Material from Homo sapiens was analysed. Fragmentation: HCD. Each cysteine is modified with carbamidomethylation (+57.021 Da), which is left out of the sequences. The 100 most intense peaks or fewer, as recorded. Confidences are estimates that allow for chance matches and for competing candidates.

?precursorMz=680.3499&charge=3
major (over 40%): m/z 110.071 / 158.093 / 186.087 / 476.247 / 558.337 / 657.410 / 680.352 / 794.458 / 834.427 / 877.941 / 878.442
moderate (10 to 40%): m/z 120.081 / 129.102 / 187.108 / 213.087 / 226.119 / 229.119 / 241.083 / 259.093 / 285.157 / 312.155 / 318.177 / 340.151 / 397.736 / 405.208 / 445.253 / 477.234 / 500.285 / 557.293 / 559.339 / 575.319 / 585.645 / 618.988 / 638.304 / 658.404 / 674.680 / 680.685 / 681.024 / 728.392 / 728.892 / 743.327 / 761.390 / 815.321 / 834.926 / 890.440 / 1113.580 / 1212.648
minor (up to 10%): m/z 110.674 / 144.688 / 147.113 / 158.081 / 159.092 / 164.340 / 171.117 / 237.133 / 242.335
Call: NAVSPDKDVDGFHVINVGR (confident, 99%)
Mods: none
Formula: C88H139N27O29
Error: +2.3 ppm
Share of listed intensity explained: 65%
Bond coverage: 10 of 18
Organism: Homo sapiens
Measured neutral mass: 2038.028 Da
Annotated peaks:
H immonium 110.071
F immonium 120.081
a2+ 158.093
b2+ 186.087
VS internal 187.108
PD internal 213.087
HV internal 237.133
b3+ 285.157
y7++ 397.736
y4+ 445.253
y10++ 557.293
y5+ 558.337
y5+ iso1 559.339
y6+ 657.410
precursor-NH3+++ 674.680
precursor+++ 680.352
precursor+++ iso1 680.685
precursor+++ iso2 681.024
y13++ 728.392
y13++ iso1 728.892
y7+ 794.458
y15++ 834.427
y15++ iso1 834.926
y16++ 877.941
y16++ iso1 878.442
y10+ 1113.580
y11+ 1212.648